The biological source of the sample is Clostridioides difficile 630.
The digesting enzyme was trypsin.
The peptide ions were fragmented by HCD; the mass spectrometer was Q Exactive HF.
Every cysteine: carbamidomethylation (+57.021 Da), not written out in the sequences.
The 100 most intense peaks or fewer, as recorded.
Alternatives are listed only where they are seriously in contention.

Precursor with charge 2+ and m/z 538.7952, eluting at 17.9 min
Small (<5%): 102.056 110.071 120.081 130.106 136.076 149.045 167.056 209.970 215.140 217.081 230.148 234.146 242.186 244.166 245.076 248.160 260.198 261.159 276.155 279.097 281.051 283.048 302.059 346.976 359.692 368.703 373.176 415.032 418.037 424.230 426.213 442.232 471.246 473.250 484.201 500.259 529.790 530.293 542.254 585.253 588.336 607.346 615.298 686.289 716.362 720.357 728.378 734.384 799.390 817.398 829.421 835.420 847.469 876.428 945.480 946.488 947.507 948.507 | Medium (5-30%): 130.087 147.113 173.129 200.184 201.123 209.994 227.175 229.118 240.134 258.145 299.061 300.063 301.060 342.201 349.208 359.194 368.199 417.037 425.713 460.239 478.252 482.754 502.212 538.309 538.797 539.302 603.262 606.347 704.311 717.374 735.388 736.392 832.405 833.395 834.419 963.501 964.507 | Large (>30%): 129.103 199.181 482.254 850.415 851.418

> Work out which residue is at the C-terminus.
K (lysine).

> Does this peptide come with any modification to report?
No, none.

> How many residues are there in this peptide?
The peptide is 9 residues long.

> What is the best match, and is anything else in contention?
- LLDEKETTK - confident, 99%

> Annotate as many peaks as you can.
- imm(E), 102.056
- y(1)-H2O, 129.103
- y(1)-NH3, 130.087
- y(1)-H2O M+1, 130.106
- y(1), 147.113
- a(2), 199.181
- a(2) M+1, 200.184
- LD-CO internal, 201.123
- DE-CO internal, 217.081
- b(2), 227.175
- LD internal, 229.118
- y(2)-H2O, 230.148
- EK-H2O internal, 240.134
- DE internal, 245.076
- y(2), 248.160
- EK internal, 258.145
- b(3), 342.201
- y(3), 349.208
- y(6)-H2O(2+), 359.194
- y(6)-H2O(2+) M+1, 359.692
- y(6)(2+), 368.199
- y(6)(2+) M+1, 368.703
- y(7)(2+), 425.713
- y(7)(2+) M+1, 426.213
- y(4)-H2O, 460.239
- b(4), 471.246
- y(8)-H2O(2+), 473.250
- y(4), 478.252
- y(8)(2+), 482.254
- y(8)(2+) M+1, 482.754
- DEKE internal, 502.212
- parent-H2O(2+), 529.790
- parent-H2O(2+) M+1, 530.293
- parent(2+), 538.797
- parent(2+) M+1, 539.302
- y(5)-H2O, 588.336
- y(5), 606.347
- y(5) M+1, 607.346
- y(6)-H2O, 717.374
- b(6), 728.378
- y(6), 735.388
- y(6) M+1, 736.392
- y(7)-H2O, 832.405
- y(7)-NH3, 833.395
- y(7), 850.415
- y(7) M+1, 851.418
- y(8), 963.501
- y(8) M+1, 964.507

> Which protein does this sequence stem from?
Peptidase, M16 family (CD630_26610, Q182Z5), residues 36 to 44.

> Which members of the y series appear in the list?
y1, y2, y3, y4, y5, y6, y7 and y8.

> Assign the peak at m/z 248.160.
Peak m/z 248.160 -> y(2): the last 2 residues (TK), charge 1+.

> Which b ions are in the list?
b2, b3, b4 and b6.